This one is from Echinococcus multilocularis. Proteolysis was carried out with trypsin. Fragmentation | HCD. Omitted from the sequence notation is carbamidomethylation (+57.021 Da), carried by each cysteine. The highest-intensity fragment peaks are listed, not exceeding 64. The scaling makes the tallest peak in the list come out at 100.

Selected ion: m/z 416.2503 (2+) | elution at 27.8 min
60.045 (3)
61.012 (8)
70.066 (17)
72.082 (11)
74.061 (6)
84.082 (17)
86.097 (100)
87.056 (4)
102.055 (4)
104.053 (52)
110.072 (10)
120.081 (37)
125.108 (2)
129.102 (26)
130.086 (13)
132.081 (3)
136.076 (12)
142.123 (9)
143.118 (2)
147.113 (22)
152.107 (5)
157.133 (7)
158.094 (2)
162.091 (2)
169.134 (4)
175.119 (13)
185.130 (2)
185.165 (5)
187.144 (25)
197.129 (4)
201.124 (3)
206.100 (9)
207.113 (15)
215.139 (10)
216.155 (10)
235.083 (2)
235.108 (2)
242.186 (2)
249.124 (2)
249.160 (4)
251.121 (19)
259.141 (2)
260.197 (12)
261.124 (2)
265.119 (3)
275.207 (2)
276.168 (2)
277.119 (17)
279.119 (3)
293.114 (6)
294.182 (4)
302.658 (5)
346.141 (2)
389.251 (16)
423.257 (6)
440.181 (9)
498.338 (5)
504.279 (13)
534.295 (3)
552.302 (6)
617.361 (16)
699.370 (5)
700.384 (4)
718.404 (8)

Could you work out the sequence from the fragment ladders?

The precursor ion at m/z 416.2503 carries charge 2+, so its neutral mass is 830.486 Da.

y-ion series, C-terminus onward, starting at 19.018 (water plus a proton):
y1 175.119: +156.101 = R
y2 276.168: +101.049 = T
y3 389.251: +113.083 = L/I
y4 504.279: +115.028 = D
y5 617.361: +113.082 = L/I
y6 718.404: +101.043 = T
Subtracting the last y ion from MH+: 113.09 = L/I

Assigned peptide LTLDLTR, theoretical mass 830.486 Da. The mass differences alone cannot distinguish L from I.

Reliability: firm, 99%
Assignments: imm(T) 74.061, imm(L/I) 86.097, y1-NH3 158.094, y1 175.119, a2 187.144, b2-H2O 197.129, b2 215.139, y2-NH3 259.141, y2 276.168, y3 389.251, y4 504.279, y5 617.361, y6 718.404